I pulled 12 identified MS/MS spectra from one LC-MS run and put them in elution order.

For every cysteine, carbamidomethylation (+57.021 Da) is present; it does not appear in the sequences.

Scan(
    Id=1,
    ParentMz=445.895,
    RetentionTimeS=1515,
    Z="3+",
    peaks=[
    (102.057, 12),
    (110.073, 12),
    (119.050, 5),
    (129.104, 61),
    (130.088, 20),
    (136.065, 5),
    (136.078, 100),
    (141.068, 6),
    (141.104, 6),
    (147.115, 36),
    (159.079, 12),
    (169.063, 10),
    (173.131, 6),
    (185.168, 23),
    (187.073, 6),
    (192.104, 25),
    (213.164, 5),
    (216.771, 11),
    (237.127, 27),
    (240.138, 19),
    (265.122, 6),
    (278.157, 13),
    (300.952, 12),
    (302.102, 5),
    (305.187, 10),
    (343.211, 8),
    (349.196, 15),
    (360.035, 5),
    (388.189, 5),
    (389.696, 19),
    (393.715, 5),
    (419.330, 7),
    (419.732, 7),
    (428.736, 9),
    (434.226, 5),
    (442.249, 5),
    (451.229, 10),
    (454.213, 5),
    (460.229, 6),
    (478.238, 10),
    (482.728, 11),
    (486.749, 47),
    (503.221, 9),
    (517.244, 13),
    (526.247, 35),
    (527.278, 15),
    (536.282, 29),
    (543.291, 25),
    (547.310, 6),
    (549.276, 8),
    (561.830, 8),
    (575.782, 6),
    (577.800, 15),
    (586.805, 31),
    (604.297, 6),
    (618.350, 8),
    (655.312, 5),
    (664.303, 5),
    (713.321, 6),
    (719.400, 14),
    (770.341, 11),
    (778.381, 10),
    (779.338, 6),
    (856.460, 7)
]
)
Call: YTGSAHTAIEGTK
Certainty: secure
Also possible: none in contention
Peak annotations: y1 +K 147.115; y3 +GT 305.187; y4 +E 434.226; y5 +I 547.310; y6 +A 618.350; y7 +T 719.400; y8 +H 856.460; y8 2+ 428.736; y11 2+ +GSA 536.282; y12 2+ +T 586.805; b2 +YT 265.122; y1-H2O 129.104; y1-NH3 130.088; y8-H2O 2+ 419.732; y11-H2O 2+ 527.278; y12-H2O 2+ 577.800; a2 237.127; imm(E) 102.057; imm(H) 110.073; imm(Y) 136.078

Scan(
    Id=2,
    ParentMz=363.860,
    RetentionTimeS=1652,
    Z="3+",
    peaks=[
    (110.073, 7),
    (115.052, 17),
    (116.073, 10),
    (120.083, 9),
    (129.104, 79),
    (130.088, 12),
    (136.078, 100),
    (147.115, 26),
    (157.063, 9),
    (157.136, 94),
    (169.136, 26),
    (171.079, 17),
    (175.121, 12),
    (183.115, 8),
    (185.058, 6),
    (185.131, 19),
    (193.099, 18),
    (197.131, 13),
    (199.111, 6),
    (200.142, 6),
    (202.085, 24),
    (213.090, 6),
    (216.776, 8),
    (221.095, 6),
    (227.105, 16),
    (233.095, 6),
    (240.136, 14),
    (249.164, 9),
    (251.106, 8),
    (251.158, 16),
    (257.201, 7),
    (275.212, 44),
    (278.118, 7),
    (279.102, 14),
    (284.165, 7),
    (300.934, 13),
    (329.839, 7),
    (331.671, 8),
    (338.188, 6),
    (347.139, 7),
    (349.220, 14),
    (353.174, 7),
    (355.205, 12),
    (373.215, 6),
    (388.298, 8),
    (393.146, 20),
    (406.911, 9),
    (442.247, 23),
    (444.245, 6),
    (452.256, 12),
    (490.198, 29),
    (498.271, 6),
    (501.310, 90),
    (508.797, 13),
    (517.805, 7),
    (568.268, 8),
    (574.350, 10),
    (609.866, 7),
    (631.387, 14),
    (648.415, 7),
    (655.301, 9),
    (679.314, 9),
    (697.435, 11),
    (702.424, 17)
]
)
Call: GGYDPVPEKK
Certainty: probable
Also possible: none in contention
Peak annotations: y1 +K 147.115; y2 +K 275.212; y4 +PE 501.310; y4 2+ 251.158; y6 +PV 697.435; y6 2+ 349.220; b2 +GG 115.052; b3 +Y 278.118; b4 +D 393.146; b5 +P 490.198; y1-H2O 129.104; y1-NH3 130.088; y2-H2O 257.201; internal PEK 355.205; imm(Y) 136.078

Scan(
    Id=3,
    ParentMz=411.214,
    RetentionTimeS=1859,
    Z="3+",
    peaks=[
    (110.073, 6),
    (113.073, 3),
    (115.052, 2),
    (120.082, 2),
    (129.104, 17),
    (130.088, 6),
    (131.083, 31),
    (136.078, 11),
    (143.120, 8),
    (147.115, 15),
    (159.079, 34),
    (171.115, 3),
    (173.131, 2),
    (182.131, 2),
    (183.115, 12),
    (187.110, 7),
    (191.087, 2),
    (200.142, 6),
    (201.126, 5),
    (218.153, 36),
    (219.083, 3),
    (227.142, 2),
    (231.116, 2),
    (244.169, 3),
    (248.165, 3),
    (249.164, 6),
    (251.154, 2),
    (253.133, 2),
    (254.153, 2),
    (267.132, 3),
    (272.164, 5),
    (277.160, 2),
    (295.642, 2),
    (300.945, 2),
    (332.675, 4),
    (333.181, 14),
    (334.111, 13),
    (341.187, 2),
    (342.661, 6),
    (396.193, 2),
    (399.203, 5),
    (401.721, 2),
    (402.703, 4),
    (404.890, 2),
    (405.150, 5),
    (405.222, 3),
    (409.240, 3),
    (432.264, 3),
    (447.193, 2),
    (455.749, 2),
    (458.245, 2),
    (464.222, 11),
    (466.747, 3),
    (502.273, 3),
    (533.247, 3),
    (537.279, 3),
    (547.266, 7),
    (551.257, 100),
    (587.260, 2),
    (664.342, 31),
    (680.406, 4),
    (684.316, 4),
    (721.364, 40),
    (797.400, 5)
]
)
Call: SAYILHENER
Certainty: probable
Also possible: none in contention
Peak annotations: y5 684.316; y5 2+ 342.661; y6 +L 797.400; y6 2+ 399.203; y7 2+ +I 455.749; y8 2+ +Y 537.279; b2 +SA 159.079; a2 131.083; imm(H) 110.073; imm(Y) 136.078

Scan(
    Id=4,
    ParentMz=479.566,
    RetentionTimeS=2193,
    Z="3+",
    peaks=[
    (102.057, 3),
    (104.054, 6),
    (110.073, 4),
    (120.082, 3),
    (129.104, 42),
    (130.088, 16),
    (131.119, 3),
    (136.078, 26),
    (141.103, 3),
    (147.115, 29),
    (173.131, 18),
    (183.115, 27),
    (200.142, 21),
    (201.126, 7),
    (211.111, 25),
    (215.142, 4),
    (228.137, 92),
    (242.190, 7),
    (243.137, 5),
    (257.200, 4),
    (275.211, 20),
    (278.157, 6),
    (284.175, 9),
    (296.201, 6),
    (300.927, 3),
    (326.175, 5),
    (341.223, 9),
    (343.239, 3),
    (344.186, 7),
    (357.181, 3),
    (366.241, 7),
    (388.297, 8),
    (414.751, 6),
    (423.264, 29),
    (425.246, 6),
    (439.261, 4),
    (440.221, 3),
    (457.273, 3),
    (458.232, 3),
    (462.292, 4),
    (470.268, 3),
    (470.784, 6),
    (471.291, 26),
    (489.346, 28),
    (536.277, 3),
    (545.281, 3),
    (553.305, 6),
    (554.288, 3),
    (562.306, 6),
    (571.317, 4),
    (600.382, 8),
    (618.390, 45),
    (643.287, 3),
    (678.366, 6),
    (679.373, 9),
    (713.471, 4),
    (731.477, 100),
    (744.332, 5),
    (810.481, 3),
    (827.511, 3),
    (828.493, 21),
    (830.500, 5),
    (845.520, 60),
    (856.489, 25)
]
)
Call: KVGNYMTSYDMK
Certainty: probable
Also possible: none in contention
Peak annotations: y1 +K 147.115; y2 +M 278.157; y5 +SYD 643.287; y6 +T 744.332; b5 562.306; y1-H2O 129.104; y1-NH3 130.088; b5-NH3 545.281; a3 257.200; imm(M) 104.054; imm(Y) 136.078
Apparently also in the isolation window: LNLETLKK (2+), giving b2 228.137; y2 275.211; b3 341.223; y3 388.297; b4 470.268; y4 489.346; b5 571.317; y5 618.390; y6 731.477; y7 845.520

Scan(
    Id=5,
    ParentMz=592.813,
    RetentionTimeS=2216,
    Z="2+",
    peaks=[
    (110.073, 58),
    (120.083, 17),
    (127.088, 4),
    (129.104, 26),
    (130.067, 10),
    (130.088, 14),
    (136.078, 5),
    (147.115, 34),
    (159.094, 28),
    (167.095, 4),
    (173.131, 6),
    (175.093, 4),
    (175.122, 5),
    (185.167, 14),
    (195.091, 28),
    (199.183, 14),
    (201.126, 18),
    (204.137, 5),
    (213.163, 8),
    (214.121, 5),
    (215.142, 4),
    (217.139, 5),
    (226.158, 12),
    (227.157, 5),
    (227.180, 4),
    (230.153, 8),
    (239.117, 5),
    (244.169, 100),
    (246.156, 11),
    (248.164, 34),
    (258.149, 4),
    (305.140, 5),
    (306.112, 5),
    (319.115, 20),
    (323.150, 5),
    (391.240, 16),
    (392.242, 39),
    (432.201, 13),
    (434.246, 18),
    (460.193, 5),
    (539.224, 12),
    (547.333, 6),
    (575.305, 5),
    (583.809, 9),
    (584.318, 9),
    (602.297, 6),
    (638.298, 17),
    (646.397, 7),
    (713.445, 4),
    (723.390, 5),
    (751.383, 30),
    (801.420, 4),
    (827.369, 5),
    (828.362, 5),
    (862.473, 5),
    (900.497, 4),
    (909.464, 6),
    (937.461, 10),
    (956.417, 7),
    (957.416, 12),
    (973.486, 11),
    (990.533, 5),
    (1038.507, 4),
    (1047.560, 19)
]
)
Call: HGQTDVLWTK
Certainty: secure
Also possible: none in contention
Peak annotations: y1 +K 147.115; y2 +T 248.164; y3 +W 434.246; y4 +L 547.333; y5 +V 646.397; y7 +TD 862.473; y8 +Q 990.533; y9 +G 1047.560; b2 +HG 195.091; b3 +Q 323.150; b5 +TD 539.224; b6 +V 638.298; b7 +L 751.383; b8 +W 937.461; b9 +T 1038.507; y1-H2O 129.104; y1-NH3 130.088; y2-H2O 230.153; b3-H2O 305.140; a2 167.095; a7 723.390; a8 909.464; prec-H2O 2+ 583.809; internal VL-CO 185.167; internal VL 213.163; imm(H) 110.073; imm(W) 159.094

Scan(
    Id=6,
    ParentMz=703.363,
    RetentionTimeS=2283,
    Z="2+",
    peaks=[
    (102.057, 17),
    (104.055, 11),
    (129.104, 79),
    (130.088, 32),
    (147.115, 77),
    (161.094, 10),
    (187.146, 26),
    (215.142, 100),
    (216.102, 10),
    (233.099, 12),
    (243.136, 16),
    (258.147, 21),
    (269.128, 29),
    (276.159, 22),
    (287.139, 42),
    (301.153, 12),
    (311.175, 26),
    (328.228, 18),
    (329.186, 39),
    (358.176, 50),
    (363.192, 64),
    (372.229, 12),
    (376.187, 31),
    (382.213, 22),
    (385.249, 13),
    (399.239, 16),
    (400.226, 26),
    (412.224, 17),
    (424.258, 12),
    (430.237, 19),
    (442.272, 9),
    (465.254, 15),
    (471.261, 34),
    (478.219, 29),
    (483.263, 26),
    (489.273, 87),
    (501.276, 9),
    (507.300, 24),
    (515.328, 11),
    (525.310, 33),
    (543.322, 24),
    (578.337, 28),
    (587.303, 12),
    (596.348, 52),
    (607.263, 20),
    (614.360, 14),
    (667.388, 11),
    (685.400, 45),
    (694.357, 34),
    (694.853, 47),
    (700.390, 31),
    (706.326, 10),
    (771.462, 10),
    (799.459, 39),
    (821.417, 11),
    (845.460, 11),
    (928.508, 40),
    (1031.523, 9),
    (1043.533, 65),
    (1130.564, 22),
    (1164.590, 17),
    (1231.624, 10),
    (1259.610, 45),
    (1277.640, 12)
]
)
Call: RIEGMLVEDSEK
Certainty: secure
Also possible: none in contention
Peak annotations: y1 +K 147.115; y2 +E 276.159; y3 +S 363.192; y4 +D 478.219; y5 +E 607.263; b3 +RIE 399.239; b5 +GM 587.303; b6 +L 700.390; b7 +V 799.459; b8 +E 928.508; b9 +D 1043.533; b10 +S 1130.564; b11 +E 1259.610; y1-H2O 129.104; y1-NH3 130.088; y2-H2O 258.147; b3-NH3 382.213; a7 771.462; prec-H2O 2+ 694.357; prec-NH3 2+ 694.853; imm(E) 102.057; imm(M) 104.055

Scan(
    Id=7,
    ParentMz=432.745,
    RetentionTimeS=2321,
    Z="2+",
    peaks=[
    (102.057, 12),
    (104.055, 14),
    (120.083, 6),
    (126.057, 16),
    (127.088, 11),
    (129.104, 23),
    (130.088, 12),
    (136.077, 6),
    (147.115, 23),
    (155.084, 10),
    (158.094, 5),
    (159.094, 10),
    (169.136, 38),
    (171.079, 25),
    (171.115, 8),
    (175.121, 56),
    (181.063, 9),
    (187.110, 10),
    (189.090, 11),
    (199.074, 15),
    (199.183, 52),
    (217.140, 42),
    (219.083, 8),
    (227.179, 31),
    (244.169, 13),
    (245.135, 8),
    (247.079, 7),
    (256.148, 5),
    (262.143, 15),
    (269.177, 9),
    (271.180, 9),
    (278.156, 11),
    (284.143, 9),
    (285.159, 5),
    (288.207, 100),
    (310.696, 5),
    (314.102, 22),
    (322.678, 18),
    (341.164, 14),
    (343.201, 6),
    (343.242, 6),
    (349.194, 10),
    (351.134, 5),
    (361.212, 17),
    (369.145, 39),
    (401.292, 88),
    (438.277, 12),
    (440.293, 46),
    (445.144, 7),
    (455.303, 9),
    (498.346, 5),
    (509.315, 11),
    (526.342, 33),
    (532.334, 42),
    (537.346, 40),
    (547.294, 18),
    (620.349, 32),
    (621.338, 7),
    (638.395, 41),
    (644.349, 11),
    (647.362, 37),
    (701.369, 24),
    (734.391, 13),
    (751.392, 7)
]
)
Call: LMTAVAMK
Certainty: probable
Also possible: none in contention
Peak annotations: y1 +K 147.115; y2 +M 278.156; y3 +A 349.194; y6 +TAV 620.349; y7 +M 751.392; b2 +LM 245.135; y1-H2O 129.104; y1-NH3 130.088; a2 217.140; imm(M) 104.055
Apparently also in the isolation window: ESDMILR (2+), giving y1 175.121; y2 288.207; y3 401.292; y4 532.334; y5 647.362; y6 734.391

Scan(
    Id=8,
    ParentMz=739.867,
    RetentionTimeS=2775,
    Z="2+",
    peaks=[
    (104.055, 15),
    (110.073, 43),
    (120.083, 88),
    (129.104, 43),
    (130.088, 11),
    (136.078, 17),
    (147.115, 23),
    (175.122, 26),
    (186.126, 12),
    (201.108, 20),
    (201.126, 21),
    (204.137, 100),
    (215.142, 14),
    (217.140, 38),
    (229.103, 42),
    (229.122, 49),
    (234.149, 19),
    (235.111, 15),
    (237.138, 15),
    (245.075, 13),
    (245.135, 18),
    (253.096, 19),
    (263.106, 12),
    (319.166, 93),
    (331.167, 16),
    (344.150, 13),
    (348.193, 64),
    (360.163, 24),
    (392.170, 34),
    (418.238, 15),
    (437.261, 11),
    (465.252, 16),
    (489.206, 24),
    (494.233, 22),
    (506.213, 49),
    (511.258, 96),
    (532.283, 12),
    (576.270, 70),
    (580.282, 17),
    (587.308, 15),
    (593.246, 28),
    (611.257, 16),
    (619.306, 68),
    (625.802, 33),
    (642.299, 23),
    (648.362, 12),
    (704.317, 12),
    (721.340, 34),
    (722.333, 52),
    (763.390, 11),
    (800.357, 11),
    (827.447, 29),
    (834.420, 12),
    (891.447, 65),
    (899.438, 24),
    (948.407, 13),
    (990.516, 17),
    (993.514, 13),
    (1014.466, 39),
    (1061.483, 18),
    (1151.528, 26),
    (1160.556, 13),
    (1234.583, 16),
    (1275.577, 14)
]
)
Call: MLDEVGADGVM[Oxidation]IGR
Certainty: probable
Also possible: none in contention
Peak annotations: y1 +R 175.122; y6 648.362; y7 +D 763.390; y8 +A 834.420; y9 +G 891.447; y10 +V 990.516; y12 +DE 1234.583; b2 +ML 245.135; b3 +D 360.163; b4 +E 489.206; y9-CH4SO 827.447; a2 217.140; imm(M) 104.055

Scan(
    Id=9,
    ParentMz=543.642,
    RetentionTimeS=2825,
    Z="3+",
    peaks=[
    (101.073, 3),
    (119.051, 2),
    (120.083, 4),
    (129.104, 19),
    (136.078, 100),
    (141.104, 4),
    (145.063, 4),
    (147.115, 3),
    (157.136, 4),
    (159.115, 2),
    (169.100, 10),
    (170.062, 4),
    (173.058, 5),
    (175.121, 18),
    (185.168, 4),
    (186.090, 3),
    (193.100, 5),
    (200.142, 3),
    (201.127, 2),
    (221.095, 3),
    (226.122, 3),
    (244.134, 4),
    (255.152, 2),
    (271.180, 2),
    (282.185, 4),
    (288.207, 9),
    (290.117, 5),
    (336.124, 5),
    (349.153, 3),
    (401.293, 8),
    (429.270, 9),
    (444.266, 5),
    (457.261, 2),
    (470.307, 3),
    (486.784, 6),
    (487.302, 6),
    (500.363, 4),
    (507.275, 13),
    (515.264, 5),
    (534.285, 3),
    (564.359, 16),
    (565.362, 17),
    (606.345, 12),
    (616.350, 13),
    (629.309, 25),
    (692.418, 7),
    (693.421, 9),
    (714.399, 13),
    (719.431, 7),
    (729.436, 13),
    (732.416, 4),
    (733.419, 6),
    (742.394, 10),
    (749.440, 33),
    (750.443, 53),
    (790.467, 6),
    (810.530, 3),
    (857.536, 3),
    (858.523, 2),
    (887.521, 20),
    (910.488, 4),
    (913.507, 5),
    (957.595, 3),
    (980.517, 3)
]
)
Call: RAGTENIPAIVGFQR
Certainty: secure
Also possible: none in contention
Peak annotations: y1 +R 175.121; y4 +GFQ 507.275; y5 +V 606.345; y6 +I 719.431; y7 +A 790.467; y8 +P 887.521; y8 2+ 444.266; b5 515.264; b6 +N 629.309; b7 +I 742.394; b9 +PA 910.488; a7 714.399; internal IPA 282.185; imm(Q) 101.073; imm(F) 120.083

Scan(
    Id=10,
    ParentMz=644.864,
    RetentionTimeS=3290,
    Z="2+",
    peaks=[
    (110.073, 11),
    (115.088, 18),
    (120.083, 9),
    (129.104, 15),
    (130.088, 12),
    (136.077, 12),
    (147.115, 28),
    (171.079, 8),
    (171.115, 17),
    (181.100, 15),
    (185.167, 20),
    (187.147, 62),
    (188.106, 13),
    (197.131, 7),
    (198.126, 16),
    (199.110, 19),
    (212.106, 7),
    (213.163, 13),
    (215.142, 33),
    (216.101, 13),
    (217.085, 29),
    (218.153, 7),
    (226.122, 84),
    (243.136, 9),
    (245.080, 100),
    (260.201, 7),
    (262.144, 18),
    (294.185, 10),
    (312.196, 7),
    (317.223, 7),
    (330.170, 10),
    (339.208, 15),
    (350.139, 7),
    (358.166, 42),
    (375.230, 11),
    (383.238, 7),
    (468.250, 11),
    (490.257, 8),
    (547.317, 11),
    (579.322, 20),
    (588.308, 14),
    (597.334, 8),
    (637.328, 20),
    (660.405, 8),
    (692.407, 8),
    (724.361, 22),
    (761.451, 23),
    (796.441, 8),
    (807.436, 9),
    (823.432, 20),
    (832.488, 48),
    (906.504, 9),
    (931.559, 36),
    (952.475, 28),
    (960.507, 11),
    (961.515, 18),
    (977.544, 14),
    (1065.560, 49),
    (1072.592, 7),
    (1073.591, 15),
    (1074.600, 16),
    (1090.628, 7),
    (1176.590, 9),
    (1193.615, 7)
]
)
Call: DEIVATLTEVAK
Certainty: secure
Also possible: none in contention
Peak annotations: y1 +K 147.115; y2 +A 218.153; y3 +V 317.223; y5 +TE 547.317; y6 +L 660.405; y7 +T 761.451; y8 +A 832.488; y9 +V 931.559; b2 +DE 245.080; b3 +I 358.166; y1-H2O 129.104; y1-NH3 130.088; a2 217.085; a3 330.170

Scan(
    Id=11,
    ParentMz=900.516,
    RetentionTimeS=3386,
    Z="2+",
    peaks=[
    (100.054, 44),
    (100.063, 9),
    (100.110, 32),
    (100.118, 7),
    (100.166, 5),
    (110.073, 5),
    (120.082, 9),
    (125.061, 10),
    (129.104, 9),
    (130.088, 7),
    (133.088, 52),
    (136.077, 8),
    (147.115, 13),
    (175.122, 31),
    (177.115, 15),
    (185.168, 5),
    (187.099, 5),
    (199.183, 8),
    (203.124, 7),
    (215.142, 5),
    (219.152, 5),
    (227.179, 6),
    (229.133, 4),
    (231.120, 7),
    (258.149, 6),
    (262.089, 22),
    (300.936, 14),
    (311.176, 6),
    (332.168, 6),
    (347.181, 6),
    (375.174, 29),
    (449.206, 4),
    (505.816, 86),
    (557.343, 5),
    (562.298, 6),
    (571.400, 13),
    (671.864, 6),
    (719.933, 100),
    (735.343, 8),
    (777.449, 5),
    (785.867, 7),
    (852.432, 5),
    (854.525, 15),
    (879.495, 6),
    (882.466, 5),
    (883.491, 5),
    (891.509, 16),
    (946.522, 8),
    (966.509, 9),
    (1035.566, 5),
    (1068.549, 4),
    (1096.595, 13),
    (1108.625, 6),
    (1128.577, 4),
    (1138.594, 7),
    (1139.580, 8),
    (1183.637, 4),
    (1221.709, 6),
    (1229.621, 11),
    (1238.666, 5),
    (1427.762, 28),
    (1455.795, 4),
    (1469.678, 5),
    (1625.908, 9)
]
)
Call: VFDSLLDRGPELIVAR
Certainty: secure
Also possible: none in contention
Peak annotations: y1 +R 175.122; y5 571.400; y8 +GPE 854.525; y9 2+ +R 505.816; y13 2+ 719.933; y14 2+ +D 777.449; b4 449.206; b5 +L 562.298; b8 +LDR 946.522; b11 +GPE 1229.621; b12 2+ +L 671.864; b13 +I 1455.795; b15 +VA 1625.908; y10-NH3 1108.625; y11-NH3 1221.709; b2-H2O 229.133; a2 219.152; prec-H2O 2+ 891.509; internal LL-CO 199.183; internal LL 227.179; imm(F) 120.082

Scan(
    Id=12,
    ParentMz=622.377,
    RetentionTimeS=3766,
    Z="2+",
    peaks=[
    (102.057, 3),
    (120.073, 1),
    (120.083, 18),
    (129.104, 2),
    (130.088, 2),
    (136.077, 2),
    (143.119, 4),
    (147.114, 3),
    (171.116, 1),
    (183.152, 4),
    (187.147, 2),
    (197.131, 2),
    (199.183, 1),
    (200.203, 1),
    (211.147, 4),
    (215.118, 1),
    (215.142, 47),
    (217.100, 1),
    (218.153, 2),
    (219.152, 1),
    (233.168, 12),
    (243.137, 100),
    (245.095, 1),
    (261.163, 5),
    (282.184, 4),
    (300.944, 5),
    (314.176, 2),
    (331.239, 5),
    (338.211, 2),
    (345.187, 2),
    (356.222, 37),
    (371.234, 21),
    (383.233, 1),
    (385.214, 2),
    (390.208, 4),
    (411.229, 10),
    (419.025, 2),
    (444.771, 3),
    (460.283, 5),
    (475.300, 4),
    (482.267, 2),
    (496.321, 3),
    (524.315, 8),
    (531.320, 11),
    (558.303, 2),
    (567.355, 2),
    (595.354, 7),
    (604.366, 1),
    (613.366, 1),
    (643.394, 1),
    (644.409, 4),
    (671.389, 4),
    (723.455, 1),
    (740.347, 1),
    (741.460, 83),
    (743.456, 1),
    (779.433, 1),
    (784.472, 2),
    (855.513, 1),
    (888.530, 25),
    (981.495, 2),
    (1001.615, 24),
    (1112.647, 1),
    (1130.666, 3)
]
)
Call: LELFPIAELAK
Certainty: secure
Also possible: none in contention
Peak annotations: y1 +K 147.114; y2 +A 218.153; y3 +L 331.239; y4 +E 460.283; y5 +A 531.320; y6 +I 644.409; y7 +P 741.460; y7 2+ 371.234; y8 +F 888.530; y8 2+ 444.771; y9 +L 1001.615; y10 +E 1130.666; b2 +LE 243.137; b3 +L 356.222; b7 784.472; y1-H2O 129.104; y1-NH3 130.088; y7-H2O 723.455; y10-H2O 1112.647; b3-H2O 338.211; a2 215.142; prec-H2O 2+ 613.366; internal PI-CO 183.152; internal PI 211.147; internal LF-CO 233.168; internal LF 261.163; internal PIA 282.184; internal IAE 314.176; internal AELA 385.214; internal ELF 390.208; internal PIAE 411.229; internal PIAEL 524.315; internal PIAELA 595.354; imm(E) 102.057; imm(F) 120.083

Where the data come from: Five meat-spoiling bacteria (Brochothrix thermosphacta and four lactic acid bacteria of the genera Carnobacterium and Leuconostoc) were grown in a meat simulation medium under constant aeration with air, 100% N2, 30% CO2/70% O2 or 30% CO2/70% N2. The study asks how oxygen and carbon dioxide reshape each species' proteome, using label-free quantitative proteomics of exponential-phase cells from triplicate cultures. Digested with trypsin. Spectra from Q Exactive HF-X, fragmentation method HCD.